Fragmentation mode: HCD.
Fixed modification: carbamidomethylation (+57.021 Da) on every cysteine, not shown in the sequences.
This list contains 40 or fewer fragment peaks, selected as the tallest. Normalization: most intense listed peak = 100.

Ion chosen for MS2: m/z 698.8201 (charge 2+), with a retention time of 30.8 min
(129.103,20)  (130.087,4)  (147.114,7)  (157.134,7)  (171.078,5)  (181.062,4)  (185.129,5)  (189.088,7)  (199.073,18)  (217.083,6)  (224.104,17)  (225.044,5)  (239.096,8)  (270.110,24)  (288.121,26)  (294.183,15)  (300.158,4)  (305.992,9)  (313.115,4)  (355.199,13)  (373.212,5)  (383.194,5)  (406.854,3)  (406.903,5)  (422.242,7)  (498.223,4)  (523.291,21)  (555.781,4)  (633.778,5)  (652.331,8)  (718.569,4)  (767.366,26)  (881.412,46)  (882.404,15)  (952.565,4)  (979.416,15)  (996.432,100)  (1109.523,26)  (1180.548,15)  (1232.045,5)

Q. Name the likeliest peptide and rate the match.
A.
- ESALDNDETQFK [99%]

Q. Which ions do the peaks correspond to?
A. y1 = 147.114, y2 = 294.183, y3 = 422.242, y4 = 523.291, y5 = 652.331, y6 = 767.366, y7 = 881.412, y8 = 996.432, y9 = 1109.523, y10 = 1180.548, b2 = 217.083, b3 = 288.121, y1-H2O = 129.103, y1-NH3 = 130.087, y8-NH3 = 979.416, b2-H2O = 199.073, b3-H2O = 270.110, b4-H2O = 383.194, b5-H2O = 498.223, a2 = 189.088, int(AL-CO) = 157.134, int(AL) = 185.129, int(ALD) = 300.158